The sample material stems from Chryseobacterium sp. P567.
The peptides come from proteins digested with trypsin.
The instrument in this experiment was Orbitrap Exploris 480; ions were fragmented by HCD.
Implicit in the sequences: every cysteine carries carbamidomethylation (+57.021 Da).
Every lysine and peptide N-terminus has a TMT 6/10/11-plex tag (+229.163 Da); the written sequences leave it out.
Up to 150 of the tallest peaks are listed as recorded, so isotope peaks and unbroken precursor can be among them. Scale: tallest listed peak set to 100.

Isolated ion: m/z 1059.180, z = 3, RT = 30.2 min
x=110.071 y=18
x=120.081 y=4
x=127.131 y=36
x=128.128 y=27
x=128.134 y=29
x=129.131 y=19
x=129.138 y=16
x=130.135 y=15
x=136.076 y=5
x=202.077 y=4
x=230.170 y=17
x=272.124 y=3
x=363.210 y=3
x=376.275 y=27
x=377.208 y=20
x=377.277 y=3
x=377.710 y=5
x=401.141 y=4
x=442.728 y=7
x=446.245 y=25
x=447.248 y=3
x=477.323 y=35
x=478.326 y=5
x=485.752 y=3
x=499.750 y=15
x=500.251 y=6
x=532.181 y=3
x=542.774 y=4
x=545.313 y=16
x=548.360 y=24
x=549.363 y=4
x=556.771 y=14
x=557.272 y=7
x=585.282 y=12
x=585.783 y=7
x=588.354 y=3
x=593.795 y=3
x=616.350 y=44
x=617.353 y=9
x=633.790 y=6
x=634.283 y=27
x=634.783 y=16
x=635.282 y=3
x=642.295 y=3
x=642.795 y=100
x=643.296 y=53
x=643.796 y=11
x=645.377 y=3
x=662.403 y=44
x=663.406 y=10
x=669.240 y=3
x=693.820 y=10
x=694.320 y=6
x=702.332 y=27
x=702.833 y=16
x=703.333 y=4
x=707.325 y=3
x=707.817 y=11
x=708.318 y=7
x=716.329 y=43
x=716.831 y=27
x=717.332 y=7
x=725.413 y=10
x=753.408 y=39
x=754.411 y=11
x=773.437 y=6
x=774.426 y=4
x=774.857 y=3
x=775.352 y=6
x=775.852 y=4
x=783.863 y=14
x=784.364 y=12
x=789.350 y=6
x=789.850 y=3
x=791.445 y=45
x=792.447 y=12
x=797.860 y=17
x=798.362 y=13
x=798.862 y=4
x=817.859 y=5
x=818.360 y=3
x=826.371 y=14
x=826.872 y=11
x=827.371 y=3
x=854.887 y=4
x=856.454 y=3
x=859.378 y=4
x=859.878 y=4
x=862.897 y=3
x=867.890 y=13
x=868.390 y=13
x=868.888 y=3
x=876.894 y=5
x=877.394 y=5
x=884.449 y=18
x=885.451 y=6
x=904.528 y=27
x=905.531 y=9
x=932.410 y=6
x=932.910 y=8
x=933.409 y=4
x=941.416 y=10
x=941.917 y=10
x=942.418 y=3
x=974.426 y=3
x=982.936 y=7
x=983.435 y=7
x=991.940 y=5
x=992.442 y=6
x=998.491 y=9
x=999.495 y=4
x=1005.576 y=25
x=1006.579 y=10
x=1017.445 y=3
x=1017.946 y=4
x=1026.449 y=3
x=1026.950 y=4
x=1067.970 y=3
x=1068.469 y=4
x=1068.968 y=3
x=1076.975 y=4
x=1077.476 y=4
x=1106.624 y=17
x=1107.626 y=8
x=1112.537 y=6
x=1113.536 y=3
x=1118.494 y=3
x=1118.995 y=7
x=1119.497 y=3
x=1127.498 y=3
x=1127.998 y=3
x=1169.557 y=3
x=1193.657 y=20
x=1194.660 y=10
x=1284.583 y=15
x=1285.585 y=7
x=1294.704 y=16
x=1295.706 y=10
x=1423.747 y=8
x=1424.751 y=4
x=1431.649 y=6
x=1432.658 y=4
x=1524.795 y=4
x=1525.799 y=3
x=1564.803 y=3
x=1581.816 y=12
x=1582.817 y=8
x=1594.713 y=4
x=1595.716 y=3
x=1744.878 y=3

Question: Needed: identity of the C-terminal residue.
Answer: K (lysine).

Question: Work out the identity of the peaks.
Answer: 376.28 y1, 477.32 y2, 548.36 y3, 662.40 y4, 791.45 y5, 904.53 y6, 1005.58 y7, 1106.62 y8, 1193.66 y9, 1294.70 y10, 1423.75 y11, 1524.80 y12, 1581.82 y13, 1744.88 y14, 446.25 b2, 545.31 b3, 616.35 b4, 753.41 b5, 377.21 b5++, 884.45 b6, 442.73 b6++, 998.49 b7, 499.75 b7++, 1112.54 b8, 556.77 b8++, 1169.56 b9, 585.28 b9++, 1284.58 b10, 642.80 b10++, 1431.65 b11, 716.33 b11++, 1594.71 b12, 797.86 b12++, 826.37 b13++, 876.89 b14++, 941.42 b15++, 991.94 b16++, 645.38 y4-NH3, 773.44 y5-H2O, 774.43 y5-NH3, 633.79 b10-H2O++, 634.28 b10-NH3++, 707.33 b11-H2O++, 707.82 b11-NH3++, 789.35 b12-NH3++, 817.86 b13-NH3++, 867.89 b14-H2O++, 932.41 b15-H2O++, 932.91 b15-NH3++, 982.94 b16-H2O++, 1026.45 b17-H2O++, 1076.98 b18-H2O++, 1127.50 b19-H2O++, 588.35 a4, 725.41 a5, 856.45 a6, 401.14 int. NNGD, 110.07 imm(H), 120.08 imm(F), 136.08 imm(Y), 230.17 cleaved tag, 127.13 reporter ion, 128.13 reporter ion, 128.13 reporter ion, 129.13 reporter ion, 129.14 reporter ion, 130.14 reporter ion, 377.28 y1 isotope, 377.71 b5++ isotope, 447.25 b2 isotope, 478.33 y2 isotope, 500.25 b7++ isotope, 549.36 y3 isotope, 557.27 b8++ isotope, 585.78 b9++ isotope, 617.35 b4 isotope, 634.78 b10-NH3++ isotope, 635.28 b10-NH3++ 2nd isotope, 643.30 b10++ isotope, 643.80 b10++ 2nd isotope, 663.41 y4 isotope, 708.32 b11-NH3++ isotope, 716.83 b11++ isotope, 717.33 b11++ 2nd isotope, 754.41 b5 isotope, 789.85 b12-NH3++ isotope, 792.45 y5 isotope, 798.36 b12++ isotope, 798.86 b12++ 2nd isotope, 818.36 b13-NH3++ isotope, 826.87 b13++ isotope, 827.37 b13++ 2nd isotope, 868.39 b14-H2O++ isotope, 868.89 b14-H2O++ 2nd isotope, 877.39 b14++ isotope, 885.45 b6 isotope, 905.53 y6 isotope, 933.41 b15-NH3++ isotope, 941.92 b15++ isotope, 942.42 b15++ 2nd isotope, 983.44 b16-H2O++ isotope, 992.44 b16++ isotope, 999.50 b7 isotope, 1006.58 y7 isotope, 1026.95 b17-H2O++ isotope, 1077.48 b18-H2O++ isotope, 1107.63 y8 isotope, 1113.54 b8 isotope, 1128.00 b19-H2O++ isotope, 1194.66 y9 isotope, 1285.59 b10 isotope, 1295.71 y10 isotope, 1424.75 y11 isotope, 1432.66 b11 isotope, 1525.80 y12 isotope, 1582.82 y13 isotope, 1595.72 b12 isotope

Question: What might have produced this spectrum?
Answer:
1) TDVAHMNNGDFYGTETSTTLENATK - 0.99

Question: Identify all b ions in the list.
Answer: b2, b3, b4, b5, b6, b7, b8, b9, b10, b11, b12, b13, b14, b15 and b16.